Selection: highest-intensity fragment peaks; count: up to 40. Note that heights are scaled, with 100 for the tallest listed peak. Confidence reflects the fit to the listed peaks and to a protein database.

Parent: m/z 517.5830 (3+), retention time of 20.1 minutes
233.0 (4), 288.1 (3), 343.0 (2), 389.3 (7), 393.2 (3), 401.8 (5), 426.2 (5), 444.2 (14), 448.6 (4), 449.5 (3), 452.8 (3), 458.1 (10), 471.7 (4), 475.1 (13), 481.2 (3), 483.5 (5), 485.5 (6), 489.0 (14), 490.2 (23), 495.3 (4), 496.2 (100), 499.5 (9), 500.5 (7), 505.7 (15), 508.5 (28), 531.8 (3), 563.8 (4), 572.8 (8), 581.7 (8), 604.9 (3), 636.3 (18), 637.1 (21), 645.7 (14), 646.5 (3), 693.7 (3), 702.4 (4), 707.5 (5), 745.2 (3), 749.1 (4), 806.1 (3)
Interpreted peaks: a2 = 233.0; b7 2+ = 458.1; y5 = 489.0; a4 = 490.2; b8 2+ = 531.8; y10-H2O 2+ = 572.8; y10 2+ = 581.7; y6 = 636.3
Candidate sequences:
1. M(+15.99)LQEHM(+15.99)IFTGSPK (very strong)
Molecular formula: C67H107N17O21S2
Explained intensity: 22%
Protein match: Glutamate synthase (NADH) large subunit (C8U37_10539, A0A2T5IMV9)
Observed mass: 1549.727 Da
Order taken from the database: M1-Q3, E4-I7, T9-K13

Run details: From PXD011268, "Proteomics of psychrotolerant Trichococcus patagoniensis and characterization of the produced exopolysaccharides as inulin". Taxonomy: Trichococcus patagoniensis. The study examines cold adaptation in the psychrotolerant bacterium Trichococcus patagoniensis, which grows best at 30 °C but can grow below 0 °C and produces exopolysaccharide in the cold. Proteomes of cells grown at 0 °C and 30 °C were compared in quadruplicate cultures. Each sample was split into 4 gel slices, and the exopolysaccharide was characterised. Recorded for this sample: strain: DSM 18806T; material: cells; treatment: growth at 30 °C; extract: French press lysate, in-gel tryptic digest; fraction: gel slice a. Protein cleavage by trypsin. Instrument and fragmentation method: LTQ Orbitrap, CID. MS2 resolution: low (0.5 m/z tolerance).